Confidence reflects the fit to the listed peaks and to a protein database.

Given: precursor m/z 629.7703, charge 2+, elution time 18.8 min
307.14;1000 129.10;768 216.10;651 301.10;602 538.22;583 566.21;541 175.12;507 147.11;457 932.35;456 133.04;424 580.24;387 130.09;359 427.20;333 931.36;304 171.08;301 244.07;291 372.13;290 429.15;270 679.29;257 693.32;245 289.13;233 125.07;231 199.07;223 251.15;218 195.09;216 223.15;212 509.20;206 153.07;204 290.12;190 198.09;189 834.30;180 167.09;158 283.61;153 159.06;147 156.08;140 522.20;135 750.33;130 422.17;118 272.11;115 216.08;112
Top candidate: [Delta:H(2)C(2)]-C[Carbamidomethyl]GGAGHIASDC[Carbamidomethyl]K
Probability correct: 0.90
Alternatives: none
Modifications: an acetaldehyde adduct on the N-terminus, carbamidomethylation on C1 and carbamidomethylation on C11
Theoretical neutral mass: 1257.5230 Da
Precursor error: +2.4 ppm
Bond coverage: 10 of 11
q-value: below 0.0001
Protein: Splicing factor 1 (SF1, Q15637)
Residues: 282-293
Neutral mass: 1257.526 Da
Fragment ions:
  147.11 y1 +K
  307.14 y2 +C[Carbamidomethyl]
  422.17 y3 +D
  509.20 y4 +S
  580.24 y5 +A
  693.32 y6 +I
  244.07 b2 +[Delta:H(2)C(2)]-C[Carbamidomethyl]G
  301.10 b3 +G
  372.13 b4 +A
  429.15 b5 +G
  566.21 b6 +H
  283.61 b6 2+
  679.29 b7 +I
  750.33 b8 +A
  129.10 y1-H2O
  130.09 y1-NH3
  289.13 y2-H2O
  290.12 y2-NH3
  159.06 a1
  216.08 a2
  538.22 a6
  167.09 internal GH-CO
  195.09 internal GH
  223.15 internal HI-CO
  251.15 internal HI
  133.04 Imm-C(cam)

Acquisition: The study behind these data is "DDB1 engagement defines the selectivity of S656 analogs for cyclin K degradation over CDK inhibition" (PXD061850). Taxonomy: Homo sapiens. OCI-AML5 cells treated with DMSO or 8 µM S656 for 5 h, lysed in Triton X-100 buffer, trypsin digested; Q Exactive HF with FAIMS stepping six compensation voltages, m/z 540-661 window; PEAKS X Pro and DEP analysis. Experimental condition: strain: OCI-AML5; material: cells. Enzyme used for proteolysis: trypsin. The spectra come from Q Exactive HF, and fragmentation was by HCD.